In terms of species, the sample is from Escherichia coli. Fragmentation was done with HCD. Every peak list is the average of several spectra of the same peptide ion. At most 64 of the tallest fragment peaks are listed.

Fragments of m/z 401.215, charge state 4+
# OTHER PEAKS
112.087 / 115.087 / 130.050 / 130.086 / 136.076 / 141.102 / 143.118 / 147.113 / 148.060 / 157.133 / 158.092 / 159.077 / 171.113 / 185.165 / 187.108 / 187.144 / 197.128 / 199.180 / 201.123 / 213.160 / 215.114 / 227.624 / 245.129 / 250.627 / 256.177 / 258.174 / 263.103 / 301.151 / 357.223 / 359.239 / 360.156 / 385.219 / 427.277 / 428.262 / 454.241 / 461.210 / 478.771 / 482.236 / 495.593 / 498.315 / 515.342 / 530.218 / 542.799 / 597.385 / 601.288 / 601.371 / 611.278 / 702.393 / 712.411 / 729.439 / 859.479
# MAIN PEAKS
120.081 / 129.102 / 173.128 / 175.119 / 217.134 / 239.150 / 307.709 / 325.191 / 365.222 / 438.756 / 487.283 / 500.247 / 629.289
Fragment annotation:
- 175.119: y1 +R
- 515.342: y4 +ALR
- 258.174: y4^2
- 307.709: y5^2 +V
- 729.439: y6 +D
- 365.222: y6^2
- 438.756: y7^2 +F
- 487.283: y8^2 +P
- 325.191: y8^3
- 256.177: b2 +VR
- 385.219: b3 +E
- 500.247: b4 +N(+0.98)
- 250.627: b4^2
- 629.289: b5 +E
- 158.092: y1-17
- 427.277: y3-17
- 498.315: y4-17
- 597.385: y5-17
- 712.411: y6-17
- 859.479: y7-17
- 478.771: y8-17^2
- 542.799: y9-18^2
- 239.150: b2-17
- 120.081: b2-17^2
- 482.236: b4-18
- 611.278: b5-18
- 357.223: a3
- 601.288: a5
- 143.118: int(VA-28)
- 171.113: int(VA)
- 217.134: int(PF-28)
- 245.129: int(PF)
- 263.103: int(FD)
- 360.156: int(PFD)
- 530.218: int(REN(+0.98)E)
- 112.087: Imm-R-17
Hits:
  VREN(+0.98)EPFDVALRR, almost certain, 99%
PTMs: deamidation on N4
Elemental formula: C69H112N22O22
Intensity explained: 76%
Bond coverage: 9 of 12
Taxon: Escherichia coli
Residues whose order the peaks leave open: V1-R2, A10-R12